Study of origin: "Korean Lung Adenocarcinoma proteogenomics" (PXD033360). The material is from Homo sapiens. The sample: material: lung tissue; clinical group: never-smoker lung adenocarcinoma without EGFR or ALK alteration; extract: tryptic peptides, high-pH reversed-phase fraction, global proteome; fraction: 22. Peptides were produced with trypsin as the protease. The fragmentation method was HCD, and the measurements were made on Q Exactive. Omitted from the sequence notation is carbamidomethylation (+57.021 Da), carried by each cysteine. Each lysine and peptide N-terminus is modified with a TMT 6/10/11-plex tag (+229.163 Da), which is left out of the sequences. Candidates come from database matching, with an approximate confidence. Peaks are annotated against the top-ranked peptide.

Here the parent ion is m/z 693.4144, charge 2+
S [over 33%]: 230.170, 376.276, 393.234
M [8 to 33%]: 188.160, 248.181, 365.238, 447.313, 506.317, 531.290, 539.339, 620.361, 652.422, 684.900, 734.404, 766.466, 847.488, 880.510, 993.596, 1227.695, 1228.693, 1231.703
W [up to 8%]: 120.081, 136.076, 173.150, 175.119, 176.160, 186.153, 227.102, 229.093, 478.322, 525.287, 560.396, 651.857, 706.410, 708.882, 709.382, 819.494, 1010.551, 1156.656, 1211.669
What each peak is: 376.276 -> y1, 539.339 -> y2, 652.422 -> y3, 766.466 -> y4, 880.510 -> y5, 993.596 -> y6, 393.234 -> b1, 506.317 -> b2, 620.361 -> b3, 734.404 -> b4, 847.488 -> b5, 1010.551 -> b6, 365.238 -> a1, 478.322 -> a2, 706.410 -> a4, 819.494 -> a5, 684.900 -> p-NH3^2, 229.093 -> internal-NN, 136.076 -> immonium Y, 230.170 -> whole tag
Best hit: YLNNLYK - high
Elemental formula: C60[13C]8H106N12[15N]2O16 | Theoretical neutral mass: 1384.8120 Da | Precursor error: +1.6 ppm | Matched intensity: 70% | Bond coverage: 6 of 6 | Source protein: Lymphocyte antigen 75 (LY75, O60449) | Position in protein: 1110-1116 | Precursor neutral mass: 1384.814 Da | Stretches of unproven order: none